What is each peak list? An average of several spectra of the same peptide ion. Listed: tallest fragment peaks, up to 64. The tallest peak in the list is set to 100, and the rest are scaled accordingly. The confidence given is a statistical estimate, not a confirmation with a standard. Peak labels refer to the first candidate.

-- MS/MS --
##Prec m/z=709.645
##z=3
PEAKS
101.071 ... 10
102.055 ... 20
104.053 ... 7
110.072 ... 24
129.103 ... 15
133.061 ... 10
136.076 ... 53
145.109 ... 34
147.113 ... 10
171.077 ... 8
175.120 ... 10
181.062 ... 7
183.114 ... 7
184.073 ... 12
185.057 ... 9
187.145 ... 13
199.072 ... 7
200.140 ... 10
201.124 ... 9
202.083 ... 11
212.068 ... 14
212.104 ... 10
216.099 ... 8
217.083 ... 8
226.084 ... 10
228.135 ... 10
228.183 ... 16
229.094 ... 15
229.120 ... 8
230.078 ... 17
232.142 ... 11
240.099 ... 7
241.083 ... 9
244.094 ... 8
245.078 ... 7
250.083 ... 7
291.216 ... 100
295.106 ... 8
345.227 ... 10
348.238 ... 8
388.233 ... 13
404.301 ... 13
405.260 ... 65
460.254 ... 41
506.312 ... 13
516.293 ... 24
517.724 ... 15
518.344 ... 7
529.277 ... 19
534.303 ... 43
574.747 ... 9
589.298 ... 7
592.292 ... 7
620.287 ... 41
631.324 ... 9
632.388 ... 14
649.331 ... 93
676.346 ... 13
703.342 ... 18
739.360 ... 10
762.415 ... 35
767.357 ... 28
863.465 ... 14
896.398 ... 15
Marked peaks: 102.055 [imm(E)], 145.109 [cleaved tag], 184.073 [internal NS-H2O], 201.124 [internal ID-CO], 202.083 [internal NS], 216.099 [internal EN-CO], 217.083 [internal DE-CO], 226.084 [internal EN-H2O], 229.120 [internal ID], 232.142 [b1], 244.094 [internal EN], 245.078 [internal DE], 291.216 [y1], 345.227 [b2], 388.233 [y2-NH3], 405.260 [y2], 460.254 [b3], 516.293 [y3-H2O], 534.303 [y3], 592.292 [a4], 620.287 [b4], 631.324 [y4-H2O], 649.331 [y4], 739.360 [a5], 762.415 [y5], 767.357 [b5], 863.465 [y6], 896.398 [b6]
ID: (itraq4)-SIDC(cam)FES(ph)NSTIDENK(itraq4)
Assignment confidence: uncertain
Next best: (itraq4)-SIDC(cam)FESNS(ph)TIDENK(itraq4) (outside chance)
Localization is not certain.

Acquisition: organism=Plasmodium falciparum. Note that fragmentation was by HCD.